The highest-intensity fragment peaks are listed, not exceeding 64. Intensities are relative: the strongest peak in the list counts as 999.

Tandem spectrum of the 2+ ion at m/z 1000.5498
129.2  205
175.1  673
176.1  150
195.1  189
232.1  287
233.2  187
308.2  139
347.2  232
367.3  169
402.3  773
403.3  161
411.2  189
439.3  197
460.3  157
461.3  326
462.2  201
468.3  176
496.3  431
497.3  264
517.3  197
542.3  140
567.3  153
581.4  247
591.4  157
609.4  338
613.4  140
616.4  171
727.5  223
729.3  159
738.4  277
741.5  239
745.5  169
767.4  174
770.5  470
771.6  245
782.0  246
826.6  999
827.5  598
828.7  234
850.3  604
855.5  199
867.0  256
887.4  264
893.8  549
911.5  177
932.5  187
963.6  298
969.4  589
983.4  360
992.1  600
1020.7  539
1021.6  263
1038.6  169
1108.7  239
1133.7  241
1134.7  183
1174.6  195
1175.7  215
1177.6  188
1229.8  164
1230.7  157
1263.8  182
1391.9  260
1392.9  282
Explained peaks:
- 175.1: y1
- 402.3: y3
- 517.3: y4
- 616.4: y5
- 826.6: y7
- 963.6: y8
- 1020.7: y9
- 1133.7: y10
- 1391.9: y12
- 850.3: y15^2
- 893.8: y16^2
- 439.3: b4
- 496.3: b5
- 609.4: b6
- 738.4: b7
- 1174.6: b11
- 591.4: b6-H2O
- 411.2: a4
- 468.3: a5
- 581.4: a6
- 403.3: y3 M+1
- 827.5: y7 M+1
- 1021.6: y9 M+1
- 1134.7: y10 M+1
- 1392.9: y12 M+1
Peptide candidates:
  TLSHGIEELGHPLVDKVR | 99%
Modifications: none; Theoretical neutral mass: 1999.0851 Da; Source protein: Acetylornithine aminotransferase (argD, A0QYS9); Protein positions: 305-322; Taxon: Mycolicibacterium smegmatis

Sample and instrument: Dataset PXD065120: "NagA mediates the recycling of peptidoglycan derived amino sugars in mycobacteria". The sample is from Mycolicibacterium smegmatis. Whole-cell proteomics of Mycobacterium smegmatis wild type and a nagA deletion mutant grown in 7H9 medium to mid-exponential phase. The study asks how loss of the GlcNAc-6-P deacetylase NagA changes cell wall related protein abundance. Peptides were generated by digestion with trypsin. Spectra were acquired on Orbitrap Fusion. MS2 resolution: low (0.5 m/z tolerance).